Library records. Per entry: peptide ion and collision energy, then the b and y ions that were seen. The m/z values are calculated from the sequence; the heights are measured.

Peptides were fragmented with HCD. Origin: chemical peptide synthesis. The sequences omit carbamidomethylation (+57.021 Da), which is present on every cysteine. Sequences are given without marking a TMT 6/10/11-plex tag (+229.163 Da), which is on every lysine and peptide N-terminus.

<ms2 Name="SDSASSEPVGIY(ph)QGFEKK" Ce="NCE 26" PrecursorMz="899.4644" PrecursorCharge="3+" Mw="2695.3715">
<mz>317.202 367.270 376.276 431.792 432.229 505.326 533.837 590.298 597.866 719.381 775.923 804.434 853.968 902.494 1010.531 1054.047 1066.666 1089.526 1133.082 1146.548 1161.059</mz>
<intensity>0.040 0.260 0.190 0.100 0.270 0.080 0.110 0.070 0.120 0.150 0.090 0.520 0.060 1.000 0.090 0.110 0.090 0.260 0.300 0.060 0.170</intensity>
<label>"b1+" "y2++" "y1+" "y3++" "b2+" "y4++" "y5++" "b4+" "y6++" "y7++" "y8++" "y9++" "y10++" "y11++" "y13++" "y14++" "y5+" "b9+" "y16++" "b10+" "b17++"</label>
</ms2>

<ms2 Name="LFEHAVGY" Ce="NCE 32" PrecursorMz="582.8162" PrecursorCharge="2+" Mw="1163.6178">
<mz>182.081 239.103 338.171 343.254 378.716 414.234 463.768 490.323 492.279 619.365 756.424 827.461</mz>
<intensity>0.030 0.040 0.010 0.010 1.000 0.570 0.090 0.030 0.070 0.350 0.100 0.070</intensity>
<label>"y1+" "y2+" "y3+" "b1+" "b4++" "b5++" "b6++" "b2+" "b7++" "b3+" "b4+" "b5+"</label>
</ms2>

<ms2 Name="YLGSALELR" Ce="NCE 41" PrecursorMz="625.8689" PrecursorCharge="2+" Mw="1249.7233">
<mz>175.119 288.203 301.187 393.234 417.246 506.318 530.330 563.339 601.367 650.371 688.399 721.408 745.420 834.492 858.504 963.535</mz>
<intensity>0.870 1.000 0.050 0.510 0.040 0.190 0.040 0.180 0.050 0.470 0.040 0.770 0.200 0.310 0.240 0.230</intensity>
<label>"y1+" "y2+" "y5++" "b1+" "y3+" "b2+" "y4+" "b3+" "y5+" "b4+" "y6+" "b5+" "y7+" "b6+" "y8+" "b7+"</label>
</ms2>